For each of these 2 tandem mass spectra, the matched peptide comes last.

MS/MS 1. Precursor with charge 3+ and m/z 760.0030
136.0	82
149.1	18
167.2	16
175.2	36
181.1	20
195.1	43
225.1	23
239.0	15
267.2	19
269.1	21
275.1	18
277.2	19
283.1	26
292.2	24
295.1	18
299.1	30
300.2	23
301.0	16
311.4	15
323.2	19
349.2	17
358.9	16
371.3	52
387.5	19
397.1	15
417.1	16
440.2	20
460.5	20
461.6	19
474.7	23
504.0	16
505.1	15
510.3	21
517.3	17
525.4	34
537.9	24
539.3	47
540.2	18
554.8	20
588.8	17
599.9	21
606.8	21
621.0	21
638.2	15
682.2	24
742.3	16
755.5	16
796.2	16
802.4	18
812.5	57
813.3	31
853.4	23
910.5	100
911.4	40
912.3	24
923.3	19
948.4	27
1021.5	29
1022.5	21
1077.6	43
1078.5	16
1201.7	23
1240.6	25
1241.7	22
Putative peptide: GHKISDYFEYQGGNGSS[+79.9663]PVR 95%; or GHKISDYFEYQGGNGS[+79.9663]SPVR 5%
The doubt is over which residue is modified.
Interpreted peaks (first sequence): immonium Y 136.0, a2 167.2, y1 175.2, b2 195.1, b3 323.2, y3 371.3, y4-H3PO4 440.2, b8(2+) 474.7, b9(2+) 539.3, b10(2+) 621.0, b6 638.2, y6 682.2, y8-H3PO4 755.5, y7 796.2, y9-H3PO4 812.5, y9-H3PO4 isotope 813.3, y8 853.4, y9 910.5, y9 isotope 911.4, b8 948.4, b9 1077.6, b9 isotope 1078.5, y11 1201.7, b10 1240.6, b10 isotope 1241.7

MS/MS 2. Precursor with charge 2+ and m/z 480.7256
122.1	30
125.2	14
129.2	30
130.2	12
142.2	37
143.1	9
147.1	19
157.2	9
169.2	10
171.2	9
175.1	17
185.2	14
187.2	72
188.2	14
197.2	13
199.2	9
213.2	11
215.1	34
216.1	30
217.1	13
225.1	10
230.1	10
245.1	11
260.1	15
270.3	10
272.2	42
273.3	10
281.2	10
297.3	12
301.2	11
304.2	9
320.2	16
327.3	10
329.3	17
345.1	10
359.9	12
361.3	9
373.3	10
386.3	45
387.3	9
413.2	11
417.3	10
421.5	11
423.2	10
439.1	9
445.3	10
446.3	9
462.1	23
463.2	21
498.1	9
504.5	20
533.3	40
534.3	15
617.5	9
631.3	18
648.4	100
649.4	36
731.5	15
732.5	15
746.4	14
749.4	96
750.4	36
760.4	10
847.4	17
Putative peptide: ITDFGLS[+79.9663]K 99%
Interpreted peaks: y1-H2O 129.2, y1 147.1, a2 187.2, b2-H2O 197.2, b2 215.1, y3-H3PO4 329.3, y4-H3PO4 386.3, y4-H3PO4 isotope 387.3, y5-H3PO4 533.3, y5 631.3, y6-H3PO4 648.4, y6-H3PO4 isotope 649.4, y6 746.4, y7-H3PO4 749.4, y7-H3PO4 isotope 750.4, y7 847.4

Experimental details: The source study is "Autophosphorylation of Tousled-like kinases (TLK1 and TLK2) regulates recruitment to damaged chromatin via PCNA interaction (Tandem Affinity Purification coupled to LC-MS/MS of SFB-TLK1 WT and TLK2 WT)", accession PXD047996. The sample was sourced from Homo sapiens. Acquisition was done on Orbitrap Fusion. Expect fragment mass errors of up to 0.5 m/z.